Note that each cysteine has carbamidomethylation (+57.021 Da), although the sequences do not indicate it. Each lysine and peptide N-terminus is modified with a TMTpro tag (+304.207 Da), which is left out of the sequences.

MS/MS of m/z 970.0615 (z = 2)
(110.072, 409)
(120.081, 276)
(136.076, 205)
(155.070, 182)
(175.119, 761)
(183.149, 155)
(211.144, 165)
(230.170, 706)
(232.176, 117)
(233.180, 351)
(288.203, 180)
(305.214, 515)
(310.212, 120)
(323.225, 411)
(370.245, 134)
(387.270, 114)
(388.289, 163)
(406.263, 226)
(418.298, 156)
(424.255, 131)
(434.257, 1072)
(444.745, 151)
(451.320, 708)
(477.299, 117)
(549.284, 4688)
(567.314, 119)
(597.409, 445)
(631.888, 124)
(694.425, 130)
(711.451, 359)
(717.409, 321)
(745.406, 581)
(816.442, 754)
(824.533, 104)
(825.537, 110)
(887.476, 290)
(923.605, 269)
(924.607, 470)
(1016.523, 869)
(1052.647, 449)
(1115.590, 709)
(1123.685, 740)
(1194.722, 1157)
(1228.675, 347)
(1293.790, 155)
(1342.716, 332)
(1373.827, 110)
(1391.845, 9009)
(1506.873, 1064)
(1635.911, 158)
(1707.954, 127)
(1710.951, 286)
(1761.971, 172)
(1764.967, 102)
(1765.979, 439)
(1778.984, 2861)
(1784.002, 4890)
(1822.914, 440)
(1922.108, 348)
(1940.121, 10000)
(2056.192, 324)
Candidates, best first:
1. EDPVAAEVINPIVLR, probability 99%
Modifications: only the fixed ones
Error: -1.4 ppm
Intensity explained: 32%
Backbone bonds with an ion: 13 of 14
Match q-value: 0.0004
Organism: Python bivittatus
Order not shown by the fragments: P11-I12
Fragment annotation: 175.119 (y1+); 288.203 (y2+); 305.214 (tag ion); 310.212 (internal PIV); 370.245 (y3-NH3+); 387.270 (y3+); 406.263 (a1+); 424.255 (internal VINP); 434.257 (b1+); 549.284 (b2+); 567.314 (internal PVAAEV); 597.409 (y5+); 694.425 (y6-NH3+); 711.451 (y6+); 717.409 (a4+); 745.406 (b4+); 816.442 (b5+); 824.533 (y7+); 825.537 (y7+ iso1); 887.476 (b6+); 923.605 (y8+); 1016.523 (b7+); 1052.647 (y9+); 1115.590 (b8+); 1123.685 (y10+); 1194.722 (y11+); 1228.675 (b9+); 1293.790 (y12+); 1342.716 (b10+); 1373.827 (y13-NH3+)

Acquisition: Sample source (organism): Python bivittatus. Proteins were subjected to digestion with trypsin. MS instrument: Q Exactive HF-X. Multiply charged fragments may be listed at their singly charged m/z, since the data were charge-deconvoluted.